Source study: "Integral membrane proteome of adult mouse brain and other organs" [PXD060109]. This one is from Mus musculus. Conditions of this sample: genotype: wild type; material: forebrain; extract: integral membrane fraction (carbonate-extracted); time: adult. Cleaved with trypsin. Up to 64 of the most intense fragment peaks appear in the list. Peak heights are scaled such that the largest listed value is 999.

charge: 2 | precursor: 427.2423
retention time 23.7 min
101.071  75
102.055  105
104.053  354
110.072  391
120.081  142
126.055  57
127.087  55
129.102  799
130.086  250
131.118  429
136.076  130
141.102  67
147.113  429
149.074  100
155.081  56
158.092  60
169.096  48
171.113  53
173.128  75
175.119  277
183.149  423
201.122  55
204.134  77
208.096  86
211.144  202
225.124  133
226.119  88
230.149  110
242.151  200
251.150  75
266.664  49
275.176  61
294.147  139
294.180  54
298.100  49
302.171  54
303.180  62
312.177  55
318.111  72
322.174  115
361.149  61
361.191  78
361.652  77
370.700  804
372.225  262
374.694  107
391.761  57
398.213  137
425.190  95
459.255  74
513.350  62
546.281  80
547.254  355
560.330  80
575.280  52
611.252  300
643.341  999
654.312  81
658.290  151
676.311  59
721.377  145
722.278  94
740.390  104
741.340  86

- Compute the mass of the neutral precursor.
  852.470 Da, which is the difference m/z − 1.00728 multiplied by 2.

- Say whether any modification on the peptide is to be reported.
  No, none.

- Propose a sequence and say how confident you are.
  LPPSSPQK
ID confidence: 0.99

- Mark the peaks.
  147.113 → y1
372.225 → y3
459.255 → y4
643.341 → y6
322.174 → y6 2+
740.390 → y7
370.700 → y7 2+
211.144 → b2
129.102 → y1-H2O
130.086 → y1-NH3
183.149 → a2
101.071 → immonium Q